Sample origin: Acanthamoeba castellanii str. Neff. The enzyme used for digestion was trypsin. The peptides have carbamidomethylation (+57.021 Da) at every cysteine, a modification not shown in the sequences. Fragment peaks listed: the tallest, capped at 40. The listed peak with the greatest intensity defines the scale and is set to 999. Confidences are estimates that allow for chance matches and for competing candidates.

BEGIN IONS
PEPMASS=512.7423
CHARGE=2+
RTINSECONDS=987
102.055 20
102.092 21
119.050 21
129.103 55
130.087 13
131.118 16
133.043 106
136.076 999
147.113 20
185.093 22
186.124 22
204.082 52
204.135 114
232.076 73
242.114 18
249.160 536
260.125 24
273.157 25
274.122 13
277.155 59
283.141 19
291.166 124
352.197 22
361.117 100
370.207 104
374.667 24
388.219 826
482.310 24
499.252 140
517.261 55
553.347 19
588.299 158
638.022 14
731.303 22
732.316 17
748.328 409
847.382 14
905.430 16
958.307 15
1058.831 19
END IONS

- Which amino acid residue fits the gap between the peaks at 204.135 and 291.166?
  Subtraction gives 87.031, which matches the residue mass of serine (S) (87.032).

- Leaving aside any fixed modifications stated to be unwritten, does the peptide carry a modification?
  No, there is none to report.

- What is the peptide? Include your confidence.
  #1 YLCAEPSGK, 99%

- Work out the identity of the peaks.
  y1 147.113; y2 204.135; y3 291.166; y4 388.219; y5 517.261; y6 588.299; y7 748.328; y7(2+) 374.667; b2 277.155; y1-H2O 129.103; y1-NH3 130.087; y2-H2O 186.124; y3-H2O 273.157; y4-H2O 370.207; y5-H2O 499.252; y7-NH3 731.303; a2 249.160; internal-PS 185.093; internal-CA-CO 204.082; internal-CA 232.076; internal-PSG 242.114; internal-LC 274.122; internal-CAE 361.117; immonium E 102.055; immonium C(cam) 133.043; immonium Y 136.076

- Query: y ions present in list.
  y1, y2, y3, y4, y5, y6 and y7.

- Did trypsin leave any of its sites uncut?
  The peptide contains none.

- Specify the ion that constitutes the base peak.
  m/z: 136.076 | Ion: immonium Y | Description: the immonium ion of tyrosine

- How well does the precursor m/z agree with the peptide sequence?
  Referenced to the computed m/z of 512.7420, the error is +0.5 ppm.